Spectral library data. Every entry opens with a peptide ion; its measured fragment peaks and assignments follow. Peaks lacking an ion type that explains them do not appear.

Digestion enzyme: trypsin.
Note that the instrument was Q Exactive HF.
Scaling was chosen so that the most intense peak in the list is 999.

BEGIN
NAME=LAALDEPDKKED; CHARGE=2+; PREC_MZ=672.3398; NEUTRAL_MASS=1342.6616
| m/z | intensidade | atribuição |
| :--- | :--- | :--- |
| 157.1336 | 626 | a2 |
| 185.1284 | 982 | b2 |
| 213.0869 | 41 | int(PD) |
| 229.1182 | 54 | int(LD) |
| 245.0762 | 275 | y2-H2O |
| 256.1657 | 999 | b3 |
| 300.1559 | 130 | int(ALD) |
| 341.1819 | 353 | int(PDK) |
| 371.1914 | 52 | int(AALD) |
| 391.1823 | 168 | y3 |
| 421.6992 | 71 | y7-H2O++ |
| 429.1978 | 59 | int(ALDE) |
| 430.7048 | 36 | y7++ |
| 484.2744 | 73 | b5 |
| 488.2161 | 56 | y8++ |
| 519.2758 | 234 | y4 |
| 544.7588 | 209 | y9++ |
| 580.2762 | 421 | y10++ |
| 598.3201 | 57 | int(PDKKE) |
| 605.8199 | 119 | b11++ |
| 613.3165 | 48 | b6 |
| 615.7985 | 250 | y11++ |
| 663.3253 | 133 | prec-H2O++ |
| 713.3476 | 170 | y6-H2O |
| 731.3579 | 740 | y6 |
| 842.3904 | 274 | y7-H2O |
| 860.3978 | 236 | y7 |
| 957.4229 | 40 | y8-H2O |
| 975.4232 | 410 | y8 |
| 1081.5741 | 43 | b10 |
| 1088.5222 | 208 | y9 |
| 1159.5518 | 271 | y10 |
END
Confidence: firm, 99%

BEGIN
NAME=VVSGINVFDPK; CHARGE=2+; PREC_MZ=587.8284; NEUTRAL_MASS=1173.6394
| m/z | intensidade | atribuição |
| :--- | :--- | :--- |
| 84.0813 | 115 | Imm-K-NH3 |
| 86.0969 | 493 | Imm-L/I |
| 120.0809 | 224 | Imm-F |
| 129.1022 | 285 | y1-H2O |
| 130.0864 | 56 | y1-NH3 |
| 143.1175 | 41 | int(GI-CO) |
| 147.1125 | 130 | y1 |
| 171.1129 | 29 | int(GI) |
| 171.1489 | 999 | a2 |
| 186.1230 | 42 | int(NV-CO) |
| 187.1070 | 39 | int(VS) |
| 199.1440 | 370 | b2 |
| 200.1448 | 39 | b2 M+1 |
| 214.1187 | 59 | int(NV) |
| 226.1551 | 61 | y2-H2O |
| 228.1331 | 31 | int(IN) |
| 244.1652 | 609 | y2 |
| 258.1436 | 58 | int(SGI) |
| 286.1755 | 36 | b3 |
| 357.2128 | 37 | int(VSGI) |
| 359.1921 | 53 | y3 |
| 372.1867 | 62 | int(SGIN) |
| 476.2116 | 57 | int(NVFD) |
| 506.2608 | 89 | y4 |
| 605.3294 | 33 | y5 |
| 719.3717 | 129 | y6 |
| 889.4762 | 75 | y8 |
| 976.5090 | 443 | y9 |
END
Confidence: firm, 99%

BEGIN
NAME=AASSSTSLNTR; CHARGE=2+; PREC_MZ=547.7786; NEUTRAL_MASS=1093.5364
| m/z | intensidade | atribuição |
| :--- | :--- | :--- |
| 86.0971 | 141 | Imm-L/I |
| 112.0868 | 81 | Imm-R-NH3 |
| 115.0868 | 855 | a2 |
| 143.0817 | 999 | b2 |
| 147.0769 | 98 | int(SS-CO) |
| 157.0614 | 109 | int(SS-H2O) |
| 175.0716 | 82 | int(SS) |
| 175.1188 | 457 | y1 |
| 212.1026 | 82 | b3-H2O |
| 230.1138 | 160 | b3 |
| 299.1354 | 158 | b4-H2O |
| 337.1889 | 79 | y6-H2O++ |
| 390.2096 | 329 | y3 |
| 503.2917 | 307 | y4 |
| 538.7716 | 141 | prec-H2O++ |
| 590.3219 | 586 | y5 |
| 691.3752 | 717 | y6 |
| 778.4080 | 760 | y7 |
| 865.4380 | 682 | y8 |
| 952.4715 | 705 | y9 |
END
Confidence: good, 90%

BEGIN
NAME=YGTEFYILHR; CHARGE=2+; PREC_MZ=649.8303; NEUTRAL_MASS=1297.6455
| m/z | intensidade | atribuição |
| :--- | :--- | :--- |
| 102.0550 | 154 | Imm-E |
| 110.0715 | 343 | Imm-H |
| 120.0809 | 307 | Imm-F |
| 136.0757 | 999 | Imm-Y |
| 141.0663 | 43 | int(GT-H2O) |
| 159.0761 | 92 | int(GT) |
| 175.1189 | 536 | y1 |
| 213.0868 | 111 | int(TE-H2O) |
| 221.0918 | 239 | b2 |
| 231.0969 | 118 | int(TE) |
| 251.1505 | 56 | int(LH) |
| 304.1280 | 168 | b3-H2O |
| 312.1773 | 156 | y2 |
| 322.1396 | 93 | b3 |
| 424.7410 | 42 | y6++ |
| 425.2613 | 328 | y3 |
| 433.1737 | 100 | b4-H2O |
| 538.3463 | 281 | y4 |
| 701.4119 | 568 | y5 |
| 848.4767 | 603 | y6 |
| 977.5242 | 250 | y7 |
| 1078.5626 | 100 | y8 |
| 1135.5939 | 169 | y9 |
END
Confidence: firm, 99%

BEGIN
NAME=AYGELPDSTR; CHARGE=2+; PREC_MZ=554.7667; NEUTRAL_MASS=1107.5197
| m/z | intensidade | atribuição |
| :--- | :--- | :--- |
| 84.0450 | 44 | Imm-E-H2O |
| 86.0970 | 999 | Imm-L/I |
| 102.0556 | 56 | Imm-E |
| 136.0757 | 599 | Imm-Y |
| 175.1189 | 120 | y1 |
| 187.0715 | 78 | int(GE) |
| 207.1128 | 702 | a2 |
| 215.1390 | 381 | int(EL-CO) |
| 225.1234 | 28 | int(EL-H2O) |
| 235.1068 | 179 | b2 |
| 243.1325 | 40 | int(EL) |
| 288.1432 | 58 | y5++ |
| 292.1306 | 97 | b3 |
| 300.1531 | 99 | int(GEL) |
| 350.1347 | 65 | int(YGE) |
| 363.1985 | 183 | y3 |
| 421.1698 | 65 | b4 |
| 575.2772 | 590 | y5 |
| 688.3631 | 208 | y6 |
| 817.4026 | 49 | y7 |
| 874.4261 | 469 | y8 |
END
Confidence: firm, 99%